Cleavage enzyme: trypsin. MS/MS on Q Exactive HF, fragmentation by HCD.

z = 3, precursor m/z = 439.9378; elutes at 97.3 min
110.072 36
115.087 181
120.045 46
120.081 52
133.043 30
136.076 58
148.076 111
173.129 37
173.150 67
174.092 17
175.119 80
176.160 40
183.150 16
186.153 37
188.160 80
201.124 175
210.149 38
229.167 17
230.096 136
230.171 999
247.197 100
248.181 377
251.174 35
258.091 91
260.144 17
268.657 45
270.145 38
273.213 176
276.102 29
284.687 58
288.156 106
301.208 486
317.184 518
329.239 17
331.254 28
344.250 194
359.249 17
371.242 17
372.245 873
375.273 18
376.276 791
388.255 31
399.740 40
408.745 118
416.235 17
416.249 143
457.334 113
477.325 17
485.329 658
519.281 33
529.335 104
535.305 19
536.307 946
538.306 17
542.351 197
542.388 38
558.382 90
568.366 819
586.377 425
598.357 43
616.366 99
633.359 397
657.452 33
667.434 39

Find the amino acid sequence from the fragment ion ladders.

A precursor at m/z 439.9378 with charge 3+ means a neutral mass of 1316.792 Da.

The y ions, taken from the C-terminus, build up from water plus a proton (19.018):
y1 376.276: +357.258 = K(+229.16)
y2 536.307: +160.031 = C(+57.02)
y3 633.359: +97.052 = P
From the final y ion to the full peptide (MH+): 684.44 = an unresolved gap

b series, reading in from the N-terminus, initial value a proton (1.007):
b1 301.208: +300.201 = A with the terminal +229.16
b2 372.245: +71.037 = A
b3 485.329: +113.084 = L/I
b4 586.377: +101.048 = T

Between the cleavages of b 586.377 and y 633.359, by the precursor mass: 99.07 = V

Peptide match (tmt)-AALTVPC(cam)K(tmt); calc. mass 1316.789 Da. These steps cannot tell L from I.

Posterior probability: 99%
Ions assigned: 133.043 imm. C(cam), 173.129 TV-28 internal, 201.124 TV internal, 230.096 PC(cam)-28 internal, 230.171 cleaved tag, 258.091 PC(cam) internal, 260.144 y2-17(2+), 268.657 y2(2+), 273.213 a1, 301.208 b1, 317.184 y3(2+), 344.250 a2, 359.249 y1-17, 372.245 b2, 376.276 y1, 457.334 a3, 485.329 b3, 519.281 y2-17, 536.307 y2, 558.382 a4, 568.366 b4-18, 586.377 b4, 633.359 y3, 667.434 b5-18